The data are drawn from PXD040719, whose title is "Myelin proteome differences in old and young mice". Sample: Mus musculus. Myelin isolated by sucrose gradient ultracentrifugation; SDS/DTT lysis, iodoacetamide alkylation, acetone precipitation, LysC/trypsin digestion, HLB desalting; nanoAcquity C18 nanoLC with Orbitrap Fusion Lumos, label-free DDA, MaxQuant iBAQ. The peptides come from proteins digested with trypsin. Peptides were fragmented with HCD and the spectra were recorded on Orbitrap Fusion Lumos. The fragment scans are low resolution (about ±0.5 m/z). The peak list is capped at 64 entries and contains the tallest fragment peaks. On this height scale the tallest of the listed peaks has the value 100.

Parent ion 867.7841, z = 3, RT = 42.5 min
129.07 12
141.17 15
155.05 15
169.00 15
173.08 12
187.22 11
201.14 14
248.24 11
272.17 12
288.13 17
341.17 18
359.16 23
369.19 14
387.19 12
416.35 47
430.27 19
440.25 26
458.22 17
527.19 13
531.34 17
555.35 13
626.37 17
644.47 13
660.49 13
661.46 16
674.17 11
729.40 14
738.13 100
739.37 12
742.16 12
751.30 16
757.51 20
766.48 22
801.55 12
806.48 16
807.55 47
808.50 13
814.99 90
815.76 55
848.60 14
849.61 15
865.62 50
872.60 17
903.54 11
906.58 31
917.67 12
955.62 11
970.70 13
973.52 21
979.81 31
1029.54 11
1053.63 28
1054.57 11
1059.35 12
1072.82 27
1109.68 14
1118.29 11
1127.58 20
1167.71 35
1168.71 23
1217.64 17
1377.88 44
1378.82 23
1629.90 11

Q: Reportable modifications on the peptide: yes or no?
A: None.

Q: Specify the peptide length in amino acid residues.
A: Its length is 24 residues.

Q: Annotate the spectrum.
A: 416.35: y3, 531.34: y4, 660.49: y5, 807.55: y6, 906.58: y7, 1053.63: y8, 1167.71: y9, 1377.88: y11, 738.13: y12++, 766.48: y13++, 814.99: y14++, 865.62: y15++, 979.81: y17++, 1029.54: y18++, 1072.82: y19++, 169.00: b2, 272.17: b3, 359.16: b4, 458.22: b5, 644.47: b7, 872.60: b9, 973.52: b10, 1127.58: b12, 661.46: b14++, 848.60: b17++, 129.07: y1-H2O, 970.70: y17-H2O++, 341.17: b4-H2O, 440.25: b5-H2O, 626.37: b7-H2O, 555.35: b12-H2O++, 141.17: a2, 430.27: a5, 527.19: b6-H2O or y8++, 757.51: b8 or y13-H2O++, 808.50: y6 M+1, 1054.57: y8 M+1, 1168.71: y9 M+1, 1378.82: y11 M+1

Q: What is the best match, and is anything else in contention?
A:
1. APCSVSVLDTPGPPINFVFEDIRK [0.99]

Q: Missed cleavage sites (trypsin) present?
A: Yes, 1: after R23.

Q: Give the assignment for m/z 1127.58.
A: What appears at m/z 1127.58 is b12, namely the first 12 residues (APCSVSVLDTPG), charge 1+.

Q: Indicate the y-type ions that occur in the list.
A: y3, y4, y5, y6, y7, y8, y9, y11, y12, y13, y14, y15, y17, y18 and y19.